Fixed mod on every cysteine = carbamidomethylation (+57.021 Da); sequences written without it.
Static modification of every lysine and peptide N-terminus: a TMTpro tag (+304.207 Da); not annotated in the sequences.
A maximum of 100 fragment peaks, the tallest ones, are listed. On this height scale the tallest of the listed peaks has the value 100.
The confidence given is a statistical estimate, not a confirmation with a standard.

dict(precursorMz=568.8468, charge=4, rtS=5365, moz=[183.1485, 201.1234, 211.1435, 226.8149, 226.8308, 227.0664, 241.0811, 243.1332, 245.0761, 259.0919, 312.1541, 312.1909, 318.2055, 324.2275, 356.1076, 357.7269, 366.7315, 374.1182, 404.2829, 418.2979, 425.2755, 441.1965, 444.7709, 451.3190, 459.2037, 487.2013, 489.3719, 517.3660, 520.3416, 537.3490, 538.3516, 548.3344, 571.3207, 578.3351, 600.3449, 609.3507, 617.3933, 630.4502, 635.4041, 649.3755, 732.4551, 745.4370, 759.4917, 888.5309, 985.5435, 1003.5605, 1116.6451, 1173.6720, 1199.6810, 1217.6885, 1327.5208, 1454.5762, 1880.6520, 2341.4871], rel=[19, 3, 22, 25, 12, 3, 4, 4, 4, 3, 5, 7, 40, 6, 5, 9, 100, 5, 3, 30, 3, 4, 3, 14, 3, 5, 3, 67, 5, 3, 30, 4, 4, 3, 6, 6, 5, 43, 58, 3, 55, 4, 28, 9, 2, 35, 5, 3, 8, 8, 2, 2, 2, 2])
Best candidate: LVLEEDLTPLLPPSK (prob. 0.99)
PTMs: only the fixed ones
Molecular formula: C93[13C]14H180N18[15N]4O30
Share of listed intensity explained: 87%
Source protein: Phosphoglucosamine mutase (glmM, Q6MLS4)
Position in protein: 139-153
Protein's organism: Bdellovibrio bacteriovorus
Measured neutral mass: 2271.358 Da
Residues whose order the peaks leave open: P9-L11
Peak annotations: y4++ at 366.73 | b2 at 517.37 | y3 at 635.40 | y4 at 732.46 | b3 at 630.45 | y3++ at 318.21 | b6 at 1003.56 | b1 at 418.30 | y2 at 538.35 | b4 at 759.49 | int. PL at 211.14 | int. PL-CO at 183.15 | y1 at 451.32 | b5 at 888.53 | y4-H2O++ at 357.73 | b8 at 1217.69 | b8-H2O at 1199.68 | int. LTP at 312.19 | int. PLL at 324.23 | b7 at 1116.65 | y2-H2O at 520.34 | int. EED-H2O at 356.11 | y3-H2O at 617.39 | int. EED at 374.12 | int. LEED at 487.20 | int. LE at 243.13 | int. EE-H2O at 241.08 | int. ED at 245.08 | int. ED-H2O at 227.07 | int. EE at 259.09 | a2 at 489.37 | int. LTPL at 425.28 | b6-H2O at 985.54

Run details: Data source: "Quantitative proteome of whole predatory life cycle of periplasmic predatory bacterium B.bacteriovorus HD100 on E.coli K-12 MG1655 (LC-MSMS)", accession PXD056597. Sample from Bdellovibrio bacteriovorus HD100. Conditions of this sample: strain: HD100 and K-12 MG1655; material: cell pellet; genotype: wild type; medium: Ca/HEPES buffer. The peptides come from proteins digested with trypsin. For these measurements the instrument was Orbitrap Fusion Lumos.